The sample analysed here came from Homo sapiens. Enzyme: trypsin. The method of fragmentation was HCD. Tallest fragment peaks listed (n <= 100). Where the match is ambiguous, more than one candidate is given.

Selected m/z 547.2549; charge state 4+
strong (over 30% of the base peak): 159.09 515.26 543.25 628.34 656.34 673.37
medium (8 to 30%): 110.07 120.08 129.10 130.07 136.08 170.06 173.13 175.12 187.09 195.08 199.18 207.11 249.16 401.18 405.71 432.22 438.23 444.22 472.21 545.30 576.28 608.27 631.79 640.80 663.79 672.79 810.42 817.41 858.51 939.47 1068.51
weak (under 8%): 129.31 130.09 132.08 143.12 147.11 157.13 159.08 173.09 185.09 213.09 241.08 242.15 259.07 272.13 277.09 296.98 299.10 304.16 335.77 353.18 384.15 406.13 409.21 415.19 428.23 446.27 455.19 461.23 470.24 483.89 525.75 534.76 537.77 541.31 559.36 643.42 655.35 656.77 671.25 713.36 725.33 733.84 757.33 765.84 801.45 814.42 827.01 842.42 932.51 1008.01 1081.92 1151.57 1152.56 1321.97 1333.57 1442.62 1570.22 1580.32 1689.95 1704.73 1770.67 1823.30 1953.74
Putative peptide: DREAALWEM[Oxidation]EEHQLQER
Certainty: near certain
Formula: C91H140N28O33S
Monoisotopic mass: 2184.9858 Da
Error: +2.1 ppm
Explained intensity: 68%
Source protein: Serine/threonine-protein kinase 10 (STK10, O94804)
Location: 738-754
Protein's organism: Homo sapiens
Annotated peaks: 175.12: y1+ +R; 304.16: y2+ +E; 432.22: y3+ +Q; 545.30: y4+ +L; 673.37: y5+ +Q; 810.42: y6+ +H; 405.71: y6++; 939.47: y7+ +E; 470.24: y7++; 1068.51: y8+ +E; 534.76: y8++; 608.27: y9++ +M[Oxidation]; 672.79: y10++ +E; 765.84: y11++ +W; 272.13: b2+ +DR; 401.18: b3+ +E; 472.21: b4+ +A; 543.25: b5+ +A; 656.34: b6+ +L; 842.42: b7+ +W; 757.33: b12++; 415.19: y3-NH3+; 655.35: y5-H2O+; 461.23: y7-H2O++; 525.75: y8-H2O++; 576.28: y9-CH4SO++; 640.80: y10-CH4SO++; 663.79: y10-H2O++; 733.84: y11-CH4SO++; 384.15: b3-NH3+; 455.19: b4-NH3+; 444.22: a4+; 515.26: a5+; 628.34: a6+; 814.42: a7+; 242.15: internal QL; 259.07: internal EM[Oxidation]-H2O; 277.09: internal EM[Oxidation]; 406.13: internal EM[Oxidation]E; 428.23: internal REAA; 110.07: imm. H; 159.09: imm. W